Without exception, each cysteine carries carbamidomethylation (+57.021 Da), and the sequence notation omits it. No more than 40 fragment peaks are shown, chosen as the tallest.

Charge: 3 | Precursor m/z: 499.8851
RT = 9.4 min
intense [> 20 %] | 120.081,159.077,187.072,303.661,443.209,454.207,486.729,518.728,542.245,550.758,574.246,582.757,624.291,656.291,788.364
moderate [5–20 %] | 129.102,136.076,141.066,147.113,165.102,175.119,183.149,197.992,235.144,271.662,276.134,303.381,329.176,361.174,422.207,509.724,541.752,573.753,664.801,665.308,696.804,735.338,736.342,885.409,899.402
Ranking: {"DAFQEADDM(+15.99)RQR": "99%"}
Modifications: oxidation on M9
Elemental formula: C59H92N20O24S
Calculated monoisotopic mass: 1496.6314 Da
Error: +1.4 ppm
Bonds covered: 7 of 11
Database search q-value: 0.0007
Source protein: Myosin-10 (Myh10, A0A2B4SU04)
Organism: Stylophora pistillata
Assignments: 175.119 (y1 +R), 303.661 (y4^2 +M(+15.99)RQ), 361.174 (y5^2 +D), 454.207 (y7^2 +AD), 518.728 (y8^2 +E), 582.757 (y9^2 +Q), 656.291 (y10^2 +F), 187.072 (b2 +DA), 271.662 (y4-CH4SO^2), 329.176 (y5-CH4SO^2), 422.207 (y7-CH4SO^2), 486.729 (y8-CH4SO^2), 509.724 (y8-H2O^2), 550.758 (y9-CH4SO^2), 573.753 (y9-H2O^2), 574.246 (y9-NH3^2), 624.291 (y10-CH4SO^2), 159.077 (a2), 276.134 (int. FQ), 120.081 (immonium F)

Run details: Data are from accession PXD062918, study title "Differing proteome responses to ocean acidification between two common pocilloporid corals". The sample derives from Stylophora pistillata. Sample details: material: whole body tissue; treatment: seawater pCO2 ~480 ppm (control); time: 62 days; medium: seawater at 28 C; method: Q Exactive HF, label-free. The digestion used trypsin. Frag. method: HCD.